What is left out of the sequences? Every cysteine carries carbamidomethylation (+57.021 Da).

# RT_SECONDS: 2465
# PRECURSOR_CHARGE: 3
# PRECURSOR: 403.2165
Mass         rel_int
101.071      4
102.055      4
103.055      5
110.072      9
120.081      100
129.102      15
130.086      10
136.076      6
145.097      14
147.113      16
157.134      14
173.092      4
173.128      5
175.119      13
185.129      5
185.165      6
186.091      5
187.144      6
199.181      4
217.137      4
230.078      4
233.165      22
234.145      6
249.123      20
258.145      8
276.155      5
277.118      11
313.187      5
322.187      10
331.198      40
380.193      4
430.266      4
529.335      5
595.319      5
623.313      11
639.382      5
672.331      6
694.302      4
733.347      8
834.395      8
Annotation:
147.113  y1 +K
276.155  y2 +E
733.347  y6
834.395  y7 +T
129.102  y1-H2O
130.086  y1-NH3
258.145  y2-H2O
233.165  a2
145.097  int. TA-CO
173.092  int. TA
102.055  E immonium
120.081  F immonium
Leading candidate: FILTADRDEK, probability 90%
Mods: none
Molecular formula: C53H86N14O18
Calculated mass: 1206.6245 Da
Precursor error: +2.7 ppm
Species: Homo sapiens
Order not shown by the fragments: F1-L3, A5-D8

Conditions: The sample comes from Homo sapiens. Sample conditions: method: Q Exactive, LC-MS/MS. The protease here was trypsin. The fragments were produced by HCD.